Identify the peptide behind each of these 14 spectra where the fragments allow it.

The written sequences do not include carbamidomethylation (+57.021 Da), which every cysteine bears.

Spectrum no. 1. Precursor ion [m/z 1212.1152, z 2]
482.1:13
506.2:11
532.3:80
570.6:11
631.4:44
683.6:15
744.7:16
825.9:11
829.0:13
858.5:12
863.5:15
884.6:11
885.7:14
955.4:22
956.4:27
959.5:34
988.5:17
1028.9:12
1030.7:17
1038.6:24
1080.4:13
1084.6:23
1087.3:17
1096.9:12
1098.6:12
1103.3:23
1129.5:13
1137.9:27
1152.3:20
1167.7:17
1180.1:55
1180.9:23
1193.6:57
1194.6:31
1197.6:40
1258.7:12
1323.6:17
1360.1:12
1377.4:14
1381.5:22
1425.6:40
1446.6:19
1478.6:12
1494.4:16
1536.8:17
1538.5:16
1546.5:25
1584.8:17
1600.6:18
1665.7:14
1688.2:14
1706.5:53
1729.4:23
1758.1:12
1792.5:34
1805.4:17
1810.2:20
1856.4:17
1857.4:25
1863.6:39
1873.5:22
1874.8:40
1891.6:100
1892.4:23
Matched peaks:
ion	m/z
y4	532.3
y5	631.4
y7	858.5
y8	959.5
b13-H2O	1446.6
y12	1478.6
y14	1706.5
Candidates:
* FDGALNVDLTE[+14.0157]FQTNLVPYPR [weak, 40%]

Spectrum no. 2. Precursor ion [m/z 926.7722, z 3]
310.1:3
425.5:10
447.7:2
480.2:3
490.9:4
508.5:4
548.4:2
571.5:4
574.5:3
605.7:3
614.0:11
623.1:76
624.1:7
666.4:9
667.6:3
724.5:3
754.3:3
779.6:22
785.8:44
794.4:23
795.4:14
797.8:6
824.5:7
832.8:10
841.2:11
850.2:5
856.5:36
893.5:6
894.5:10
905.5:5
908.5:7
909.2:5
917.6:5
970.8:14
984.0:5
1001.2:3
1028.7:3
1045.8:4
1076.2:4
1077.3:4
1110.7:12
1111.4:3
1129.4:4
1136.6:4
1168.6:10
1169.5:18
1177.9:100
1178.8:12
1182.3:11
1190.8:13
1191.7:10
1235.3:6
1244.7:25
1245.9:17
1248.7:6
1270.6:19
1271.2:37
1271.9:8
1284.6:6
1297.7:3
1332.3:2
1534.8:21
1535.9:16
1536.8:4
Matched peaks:
ion	m/z
b4	425.5
y9++	574.5
y15+++ or y10-H2O++	614.0
y10++	623.1
y5	666.4
y5 isotope	667.6
b7	724.5
y12++	754.3
y20-H2O+++	779.6
y20+++	785.8
y16++	970.8
y19++	1129.4
y20-H2O++	1168.6
y20++	1177.9
y21++	1235.3
y10	1244.7
y10 isotope	1245.9
y22++	1270.6
b14	1534.8
b14 isotope	1535.9
Candidates:
* [+26.0157]-VLADPSDDTKGFFDPNTHENLTYR [weak, 40%]

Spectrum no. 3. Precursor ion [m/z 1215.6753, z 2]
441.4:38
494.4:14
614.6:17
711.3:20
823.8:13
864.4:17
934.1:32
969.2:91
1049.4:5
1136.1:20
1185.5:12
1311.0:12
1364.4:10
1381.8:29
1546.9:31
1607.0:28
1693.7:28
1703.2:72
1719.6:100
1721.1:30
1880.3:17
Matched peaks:
ion	m/z
y6	614.6
y7	711.3
b14-NH3 or y15-NH3	1364.4
y15 or b14	1381.8
b17	1607.0
b18	1719.6
Candidates:
* [+42.0106]-QILLGPNTGLSGGMPGALPSLPGKI [very weak, 30%]

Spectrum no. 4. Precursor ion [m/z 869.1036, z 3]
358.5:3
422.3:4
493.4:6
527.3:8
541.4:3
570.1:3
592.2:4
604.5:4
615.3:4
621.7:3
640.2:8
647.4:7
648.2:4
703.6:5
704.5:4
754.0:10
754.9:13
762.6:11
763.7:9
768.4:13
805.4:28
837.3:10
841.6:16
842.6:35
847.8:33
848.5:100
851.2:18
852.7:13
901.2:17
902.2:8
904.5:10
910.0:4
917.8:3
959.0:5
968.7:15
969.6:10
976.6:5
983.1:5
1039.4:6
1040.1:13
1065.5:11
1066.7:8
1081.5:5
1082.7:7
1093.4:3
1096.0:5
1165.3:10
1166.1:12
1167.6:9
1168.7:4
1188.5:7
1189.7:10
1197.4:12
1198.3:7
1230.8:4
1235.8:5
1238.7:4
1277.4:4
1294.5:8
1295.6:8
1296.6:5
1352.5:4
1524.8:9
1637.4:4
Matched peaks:
ion	m/z
y3	422.3
y4	493.4
y9++	541.4
y5-NH3	604.5
b13-H2O++	754.0
y6	768.4
b7	805.4
y14++	852.7
y15++	901.2
y8	968.7
y8 isotope	969.6
b9	1065.5
b9 isotope	1066.7
y9	1081.5
b20++	1166.1
y20++	1197.4
b11	1295.6
b11 isotope	1296.6
b13	1524.8
Candidates:
* [+42.0106]-AVTGYRDPYTEQTISLFQAM[+15.9949]KK [moderate, 80%]

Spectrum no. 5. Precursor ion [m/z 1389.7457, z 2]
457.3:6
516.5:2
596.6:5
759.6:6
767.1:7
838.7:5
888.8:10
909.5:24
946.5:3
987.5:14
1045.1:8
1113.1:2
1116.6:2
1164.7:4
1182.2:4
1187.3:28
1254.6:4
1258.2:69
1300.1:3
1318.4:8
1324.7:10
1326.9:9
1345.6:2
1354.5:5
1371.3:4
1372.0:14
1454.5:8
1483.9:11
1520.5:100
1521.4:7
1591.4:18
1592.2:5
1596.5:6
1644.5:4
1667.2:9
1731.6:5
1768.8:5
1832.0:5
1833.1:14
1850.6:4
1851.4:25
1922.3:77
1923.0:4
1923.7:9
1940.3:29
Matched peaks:
ion	m/z
y9	767.1
y11	909.5
b10	1045.1
y14	1182.2
b12	1187.3
b13	1258.2
y16	1324.7
b15	1454.5
y18	1520.5
y18 isotope	1521.4
y19	1591.4
b17	1596.5
y20-H2O	1644.5
b19	1768.8
b21-NH3	1923.7
Candidates:
* [+26.0157]-AFLADPSAFVAAAPVAAATTAAPAAAAAPAK [very weak, 35%]

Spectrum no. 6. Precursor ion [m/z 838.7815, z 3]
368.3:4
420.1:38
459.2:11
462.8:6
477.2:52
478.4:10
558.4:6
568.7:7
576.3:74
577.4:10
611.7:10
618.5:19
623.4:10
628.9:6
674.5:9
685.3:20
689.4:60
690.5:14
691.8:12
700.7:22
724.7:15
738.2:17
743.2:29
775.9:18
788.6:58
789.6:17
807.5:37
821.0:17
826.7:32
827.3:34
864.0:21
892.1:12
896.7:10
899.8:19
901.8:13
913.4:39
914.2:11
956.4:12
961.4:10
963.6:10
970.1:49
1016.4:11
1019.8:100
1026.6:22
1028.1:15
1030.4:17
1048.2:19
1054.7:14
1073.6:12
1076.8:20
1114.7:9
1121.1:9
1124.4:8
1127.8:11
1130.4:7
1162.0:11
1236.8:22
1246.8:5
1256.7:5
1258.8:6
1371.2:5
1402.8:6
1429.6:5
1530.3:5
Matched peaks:
ion	m/z
b3	368.3
y4	420.1
y5-H2O	459.2
y5	477.2
y5 isotope	478.4
y6-H2O	558.4
y6	576.3
y6 isotope	577.4
b11++	628.9
b6 or b12++	685.3
y7	689.4
y7 isotope	690.5
b13++	743.2
y8	788.6
y8 isotope	789.6
b14++	807.5
b15++	864.0
y9	901.8
b16++	913.4
b17++	970.1
y19++	1016.4
b18++	1019.8
a9	1026.6
y10	1030.4
b19++	1048.2
b9	1054.7
b20++	1076.8
b11	1256.7
y12	1258.8
Candidates:
* [+26.0157]-VLEDSDLKKSDIDEIVLVGGSTR [strong, 85%]

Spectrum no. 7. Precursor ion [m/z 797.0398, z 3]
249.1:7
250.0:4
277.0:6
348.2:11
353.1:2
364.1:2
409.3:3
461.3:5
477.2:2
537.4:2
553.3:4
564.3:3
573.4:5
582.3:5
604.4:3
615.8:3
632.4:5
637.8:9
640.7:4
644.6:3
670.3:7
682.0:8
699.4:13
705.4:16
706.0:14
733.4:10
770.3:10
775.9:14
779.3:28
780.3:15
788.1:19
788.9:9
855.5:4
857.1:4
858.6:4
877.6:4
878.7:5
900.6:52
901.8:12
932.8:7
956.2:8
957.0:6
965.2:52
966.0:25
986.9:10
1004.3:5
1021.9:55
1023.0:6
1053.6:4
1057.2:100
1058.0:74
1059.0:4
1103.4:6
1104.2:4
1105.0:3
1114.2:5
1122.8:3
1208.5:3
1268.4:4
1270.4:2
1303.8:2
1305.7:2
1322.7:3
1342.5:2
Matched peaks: none
Candidates: not identified

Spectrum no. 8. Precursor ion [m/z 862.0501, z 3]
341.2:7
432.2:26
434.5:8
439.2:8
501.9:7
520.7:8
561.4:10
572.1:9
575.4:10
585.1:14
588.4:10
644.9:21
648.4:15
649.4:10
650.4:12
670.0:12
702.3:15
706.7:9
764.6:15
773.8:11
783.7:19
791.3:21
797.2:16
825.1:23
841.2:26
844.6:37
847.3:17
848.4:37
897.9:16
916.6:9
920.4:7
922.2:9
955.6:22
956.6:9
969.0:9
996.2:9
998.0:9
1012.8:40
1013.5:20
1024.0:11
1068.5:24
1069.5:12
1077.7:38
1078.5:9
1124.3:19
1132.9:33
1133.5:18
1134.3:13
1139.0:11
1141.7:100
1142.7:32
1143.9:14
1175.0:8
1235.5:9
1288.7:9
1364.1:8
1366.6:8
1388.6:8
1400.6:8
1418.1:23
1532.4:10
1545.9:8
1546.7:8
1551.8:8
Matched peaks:
ion	m/z
y4 or b3	432.2
y5 or b4	561.4
y10-H2O++	575.4
b9++	588.4
b10++	644.9
y6	648.4
b12-H2O++	764.6
b12++	773.8
y13++	783.7
b6	791.3
y14++	841.2
b13++	847.3
y15++	897.9
b15++	969.0
y17++ or b16++	1012.8
y19++	1141.7
b10	1288.7
b11-NH3	1400.6
Candidates:
* [+26.0157]-LYEEDDLDRLEQM[+15.9949]EDSEGTVR [strong, 85%]

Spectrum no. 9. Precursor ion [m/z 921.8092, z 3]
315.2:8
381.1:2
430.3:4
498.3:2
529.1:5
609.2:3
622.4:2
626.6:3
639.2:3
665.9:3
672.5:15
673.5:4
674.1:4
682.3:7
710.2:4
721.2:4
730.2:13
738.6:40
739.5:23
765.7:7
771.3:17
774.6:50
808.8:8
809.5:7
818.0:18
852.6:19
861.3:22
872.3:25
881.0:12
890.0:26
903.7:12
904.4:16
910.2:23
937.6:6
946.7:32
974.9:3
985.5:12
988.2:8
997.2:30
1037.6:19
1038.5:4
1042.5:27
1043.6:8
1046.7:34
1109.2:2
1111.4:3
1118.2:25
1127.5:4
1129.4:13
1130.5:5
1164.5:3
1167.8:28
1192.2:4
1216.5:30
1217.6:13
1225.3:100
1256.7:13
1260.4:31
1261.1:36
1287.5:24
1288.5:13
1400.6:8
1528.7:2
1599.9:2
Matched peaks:
ion	m/z
y3	315.2
b3	381.1
y4	430.3
y5	529.1
b5	639.2
y6	672.5
y6 isotope	673.5
b12++	682.3
a6	710.2
b6-NH3	721.2
b13-H2O++ or b13-NH3++	730.2
b13++	738.6
y7	771.3
b14++	774.6
b15-H2O++	808.8
b15++	818.0
b16-H2O++	852.6
b16++	861.3
y8	872.3
b17-H2O++	881.0
b17++	890.0
b18-H2O++	937.6
b18++	946.7
y9	985.5
b19++	997.2
b20-H2O++	1037.6
y10	1042.5
y10 isotope	1043.6
b20++	1046.7
b21-H2O++	1109.2
b21++	1118.2
y22++	1127.5
y11	1129.4
y11 isotope	1130.5
b10	1164.5
b22++	1167.8
y23++	1192.2
y12	1216.5
y12 isotope	1217.6
b23++	1225.3
y24++	1256.7
b24++	1261.1
y13	1287.5
y13 isotope	1288.5
y14	1400.6
y15	1528.7
y16	1599.9
Candidates:
* NHEEEVKGLQAQIASSGLTVE[+14.0157]VDAPK [strong, 90%]

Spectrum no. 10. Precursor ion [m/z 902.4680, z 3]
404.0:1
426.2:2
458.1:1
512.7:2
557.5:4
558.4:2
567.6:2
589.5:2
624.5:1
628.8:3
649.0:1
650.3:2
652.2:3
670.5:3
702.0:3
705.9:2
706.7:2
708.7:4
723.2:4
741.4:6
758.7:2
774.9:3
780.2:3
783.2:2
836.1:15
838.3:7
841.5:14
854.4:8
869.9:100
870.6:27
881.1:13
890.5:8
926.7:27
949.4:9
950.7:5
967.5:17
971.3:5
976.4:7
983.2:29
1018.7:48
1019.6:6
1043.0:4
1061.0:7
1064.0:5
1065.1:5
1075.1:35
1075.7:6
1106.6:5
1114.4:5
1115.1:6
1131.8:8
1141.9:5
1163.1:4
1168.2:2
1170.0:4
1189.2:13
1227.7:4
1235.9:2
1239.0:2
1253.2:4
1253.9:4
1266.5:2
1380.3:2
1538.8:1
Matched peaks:
ion	m/z
b4-H2O	426.2
b6	670.5
b7	741.4
y22+++	836.1
y14++	841.5
b8	854.4
y15++	869.9
y16++	926.7
b9-H2O	949.4
b9	967.5
y17++	983.2
y18++	1018.7
y19++	1075.1
y20++	1131.8
y21++	1189.2
y22++	1253.2
Candidates:
* SLQDIIAILGM[+15.9949]DELSEE[+14.0157]DKLTVSR [very weak, 10%]
* SLQDIIAILGM[+15.9949]DELSE[+14.0157]EDKLTVSR [very weak, 10%]
* SLQDIIAILGM[+15.9949]DE[+14.0157]LSEEDKLTVSR [very weak, 5%]
These differ only in where the modification sits.

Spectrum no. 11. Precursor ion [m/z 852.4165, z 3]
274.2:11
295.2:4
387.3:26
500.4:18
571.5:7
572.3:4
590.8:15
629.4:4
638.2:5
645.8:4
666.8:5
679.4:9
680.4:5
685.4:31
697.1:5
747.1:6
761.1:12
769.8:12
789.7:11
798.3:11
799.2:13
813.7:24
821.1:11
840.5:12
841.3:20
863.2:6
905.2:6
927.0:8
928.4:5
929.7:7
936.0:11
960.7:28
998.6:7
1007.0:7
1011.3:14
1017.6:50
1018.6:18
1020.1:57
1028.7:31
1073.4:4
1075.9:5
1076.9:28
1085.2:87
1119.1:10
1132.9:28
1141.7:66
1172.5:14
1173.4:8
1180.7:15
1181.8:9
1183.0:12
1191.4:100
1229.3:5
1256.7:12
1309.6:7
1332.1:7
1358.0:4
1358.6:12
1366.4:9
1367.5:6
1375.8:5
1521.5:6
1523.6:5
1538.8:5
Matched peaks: none
Candidates: not identified

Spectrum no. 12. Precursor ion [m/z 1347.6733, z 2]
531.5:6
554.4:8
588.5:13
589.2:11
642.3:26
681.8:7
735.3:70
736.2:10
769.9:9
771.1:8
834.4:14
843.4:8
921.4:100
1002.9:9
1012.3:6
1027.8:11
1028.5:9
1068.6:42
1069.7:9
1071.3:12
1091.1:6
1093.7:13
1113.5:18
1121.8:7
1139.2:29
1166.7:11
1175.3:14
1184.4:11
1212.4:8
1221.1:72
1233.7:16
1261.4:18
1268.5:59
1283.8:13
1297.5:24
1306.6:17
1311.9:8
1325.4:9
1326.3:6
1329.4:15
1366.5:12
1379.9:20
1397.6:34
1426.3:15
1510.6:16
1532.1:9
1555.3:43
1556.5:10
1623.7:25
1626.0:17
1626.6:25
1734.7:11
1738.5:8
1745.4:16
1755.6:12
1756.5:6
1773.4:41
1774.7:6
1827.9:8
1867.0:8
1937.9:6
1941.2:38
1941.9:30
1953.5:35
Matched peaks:
ion	m/z
b5	642.3
y6	735.3
y6 isotope	736.2
y7	834.4
y8	921.4
y9	1068.6
y9 isotope	1069.7
b9	1071.3
y10	1139.2
b10	1184.4
y21++	1221.1
y11	1268.5
b11	1297.5
y12	1397.6
y13	1510.6
b13	1555.3
y14	1623.7
b14	1626.6
y15-H2O	1734.7
b15-H2O	1755.6
b15-H2O isotope	1756.5
y16	1867.0
b17-H2O	1941.9
y17	1953.5
Candidates:
* [+26.0157]-NLPQYVSNELLEEAFSVFGQVER [strong, 90%]

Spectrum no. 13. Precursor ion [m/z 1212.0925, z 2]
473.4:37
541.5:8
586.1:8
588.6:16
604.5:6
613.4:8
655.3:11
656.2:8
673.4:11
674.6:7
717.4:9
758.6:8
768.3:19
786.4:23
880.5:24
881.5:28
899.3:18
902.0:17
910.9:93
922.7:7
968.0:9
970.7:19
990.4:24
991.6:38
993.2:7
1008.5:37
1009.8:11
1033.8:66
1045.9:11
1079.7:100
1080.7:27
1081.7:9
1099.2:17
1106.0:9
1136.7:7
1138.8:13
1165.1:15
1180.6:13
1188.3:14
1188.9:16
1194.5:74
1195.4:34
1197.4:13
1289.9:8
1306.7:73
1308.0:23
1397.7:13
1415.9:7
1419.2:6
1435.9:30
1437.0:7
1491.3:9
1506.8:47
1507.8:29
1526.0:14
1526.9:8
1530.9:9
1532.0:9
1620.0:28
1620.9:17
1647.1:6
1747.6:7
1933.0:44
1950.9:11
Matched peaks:
ion	m/z
y4	473.4
y5	588.6
b6-H2O	673.4
y6	717.4
b7-H2O	786.4
y7	880.5
y16++	910.9
y17++	968.0
b9-H2O	970.7
y8-NH3	991.6
y8	1008.5
y18++	1033.8
y9	1079.7
y9 isotope	1080.7
y20-H2O++	1138.8
y11-NH3	1289.9
y11	1306.7
b13-H2O	1397.7
b13	1415.9
y12	1435.9
y12 isotope	1437.0
y13	1506.8
y13 isotope	1507.8
y14	1620.0
y14 isotope	1620.9
b17-H2O	1933.0
b17	1950.9
Candidates:
* [+42.0106]-SLDMDSIIAEVKAQYEDIANR [moderate, 75%]

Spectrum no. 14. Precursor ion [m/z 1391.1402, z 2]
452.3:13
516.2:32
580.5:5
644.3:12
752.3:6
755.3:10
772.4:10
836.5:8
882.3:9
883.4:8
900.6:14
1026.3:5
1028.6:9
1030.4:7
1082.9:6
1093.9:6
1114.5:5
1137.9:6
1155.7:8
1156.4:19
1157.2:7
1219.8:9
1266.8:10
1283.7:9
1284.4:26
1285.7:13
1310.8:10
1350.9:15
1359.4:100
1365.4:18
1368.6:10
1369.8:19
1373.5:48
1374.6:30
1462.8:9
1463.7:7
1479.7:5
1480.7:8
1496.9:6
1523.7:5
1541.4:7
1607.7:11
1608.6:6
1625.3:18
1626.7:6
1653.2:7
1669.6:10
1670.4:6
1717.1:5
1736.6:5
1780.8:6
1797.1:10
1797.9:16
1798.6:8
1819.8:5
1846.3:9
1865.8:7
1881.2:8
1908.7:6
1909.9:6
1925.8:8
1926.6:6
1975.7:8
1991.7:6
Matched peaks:
ion	m/z
y4	516.2
y5	644.3
y6-NH3	755.3
y6	772.4
y7-H2O	882.3
y7	900.6
y8	1028.6
y18++	1155.7
y9	1156.4
y9 isotope	1157.2
y19++	1219.8
y20++	1283.7
b11	1368.6
b12-NH3	1479.7
b12	1496.9
y12-H2O	1523.7
b13-H2O	1607.7
y13	1669.6
y14-NH3	1780.8
y14	1797.9
y15	1925.8
y15 isotope	1926.6
b16-H2O	1991.7
Candidates:
* SQQQQQQQQQQQQ[+0.9840]QQQQQPM[+15.9949]PR [weak, 40%]
* SQQQQQQQQQQQ[+0.9840]QQQQQQPM[+15.9949]PR [very weak, 30%]
* SQQQQQQQQQQ[+0.9840]QQQQQQQPM[+15.9949]PR [very weak, 10%]
* SQQQQQQQQQQQQ[+0.9840]QQQQQP[+15.9949]MPR [very weak, 5%]
These differ only in where the modification sits.

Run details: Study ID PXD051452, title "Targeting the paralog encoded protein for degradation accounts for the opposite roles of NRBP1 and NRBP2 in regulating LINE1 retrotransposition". Species sampled: Homo sapiens. The protease used was trypsin. Fragment masses are of low resolution, good to about 0.5 m/z.